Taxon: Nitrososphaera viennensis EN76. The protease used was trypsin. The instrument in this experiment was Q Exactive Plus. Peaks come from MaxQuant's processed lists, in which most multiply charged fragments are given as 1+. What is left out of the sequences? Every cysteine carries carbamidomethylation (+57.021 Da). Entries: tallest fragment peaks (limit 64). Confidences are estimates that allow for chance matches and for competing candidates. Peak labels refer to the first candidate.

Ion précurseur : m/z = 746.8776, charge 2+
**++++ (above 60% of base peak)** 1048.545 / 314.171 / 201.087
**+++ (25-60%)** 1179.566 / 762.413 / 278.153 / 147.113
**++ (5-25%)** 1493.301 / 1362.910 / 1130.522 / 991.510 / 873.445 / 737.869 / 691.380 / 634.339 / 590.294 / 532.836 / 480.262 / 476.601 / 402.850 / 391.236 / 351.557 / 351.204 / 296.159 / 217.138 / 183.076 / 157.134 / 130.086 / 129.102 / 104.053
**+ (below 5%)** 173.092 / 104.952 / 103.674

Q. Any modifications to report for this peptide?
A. No, none to report.

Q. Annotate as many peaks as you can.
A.
| m/z | ion |
|---|---|
| 104.053 | imm M |
| 129.102 | y1-H2O |
| 130.086 | y1-NH3 |
| 147.113 | y1 |
| 173.092 | a2 |
| 183.076 | b2-H2O |
| 201.087 | b2 |
| 278.153 | y2 |
| 296.159 | b3-H2O |
| 314.171 | b3 |
| 391.236 | y3 |
| 590.294 | y11²⁺ |
| 691.380 | y6 |
| 737.869 | parent-H2O²⁺ |
| 762.413 | y7 |
| 873.445 | y8-NH3 |
| 1048.545 | y10 |

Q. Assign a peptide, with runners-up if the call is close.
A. EALMGTQAGKDIMK (99%)

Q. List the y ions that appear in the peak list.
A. y1, y2, y3, y6, y7, y10 and y11.

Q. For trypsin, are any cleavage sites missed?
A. Yes, 1: after K10.